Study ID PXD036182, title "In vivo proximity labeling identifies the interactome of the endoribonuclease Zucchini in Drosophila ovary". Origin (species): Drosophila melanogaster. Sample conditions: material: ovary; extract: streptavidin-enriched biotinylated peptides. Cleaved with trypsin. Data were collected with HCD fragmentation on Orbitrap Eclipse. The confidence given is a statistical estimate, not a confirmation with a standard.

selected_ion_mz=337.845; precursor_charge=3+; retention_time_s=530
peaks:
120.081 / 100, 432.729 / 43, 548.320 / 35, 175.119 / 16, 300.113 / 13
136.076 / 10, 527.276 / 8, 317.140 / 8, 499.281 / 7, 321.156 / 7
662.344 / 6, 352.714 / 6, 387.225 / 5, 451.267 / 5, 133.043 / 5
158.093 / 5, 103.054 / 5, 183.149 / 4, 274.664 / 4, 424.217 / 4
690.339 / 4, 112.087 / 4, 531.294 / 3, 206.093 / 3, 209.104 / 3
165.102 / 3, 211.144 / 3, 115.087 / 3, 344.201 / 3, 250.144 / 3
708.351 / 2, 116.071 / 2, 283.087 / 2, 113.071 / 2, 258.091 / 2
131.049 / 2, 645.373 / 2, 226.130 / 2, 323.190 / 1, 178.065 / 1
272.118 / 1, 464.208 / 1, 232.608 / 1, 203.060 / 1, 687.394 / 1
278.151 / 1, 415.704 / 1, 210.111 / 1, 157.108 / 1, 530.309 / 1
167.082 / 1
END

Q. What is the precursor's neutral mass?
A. M = (m/z − 1.00728) × 3 = 1010.513 Da.

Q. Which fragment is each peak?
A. 120.081 immonium F, 432.729 y6++, 548.320 y4, 175.119 y1, 136.076 immonium Y, 527.276 int C[+57.0215]RPI, 317.140 int C[+57.0215]R, 321.156 y2-NH3, 352.714 y5++, 451.267 y3, 133.043 immonium C(cam), 158.093 y1-NH3, 183.149 int PI-CO, 274.664 y4++, 424.217 y6-NH3++, 112.087 immonium R-NH3, 531.294 y4-NH3, 211.144 int PI, 344.201 y5-NH3++, 464.208 b3, 232.608 b3++, 687.394 y5-NH3, 157.108 y1-H2O, 530.309 y4-H2O

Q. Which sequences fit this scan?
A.
#1 FC[+57.0215]RPIYR (confidence 99%)

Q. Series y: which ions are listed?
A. y1, y3, y4, y5 and y6.